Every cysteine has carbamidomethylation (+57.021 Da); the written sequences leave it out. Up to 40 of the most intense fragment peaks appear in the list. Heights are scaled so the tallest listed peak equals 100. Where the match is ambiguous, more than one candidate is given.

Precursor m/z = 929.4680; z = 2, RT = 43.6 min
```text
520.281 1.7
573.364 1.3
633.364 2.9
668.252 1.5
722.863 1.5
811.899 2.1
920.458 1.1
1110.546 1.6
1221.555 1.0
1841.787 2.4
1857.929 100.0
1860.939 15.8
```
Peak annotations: precursor 1857.929, b5 633.364, b4 520.281, y9 1110.546, y5 573.364, precursor-H2O++ 920.458
Top hit: KLDYIDYDMQVLDVK (90%)
Modifications: none | Molecular formula: C84H132N18O27S | Calculated mass: 1856.9230 Da | Precursor error: -0.8 ppm | Backbone bonds with an ion: 4 of 14 | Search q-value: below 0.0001 | Species: Flavobacterium johnsoniae | Neutral mass: 1856.921 Da

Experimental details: Sample from Flavobacterium johnsoniae. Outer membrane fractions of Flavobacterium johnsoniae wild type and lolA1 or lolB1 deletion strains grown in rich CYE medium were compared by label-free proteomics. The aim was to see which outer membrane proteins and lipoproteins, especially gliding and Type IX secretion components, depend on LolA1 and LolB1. enzyme=trypsin. Instrument for these spectra: timsTOF Pro.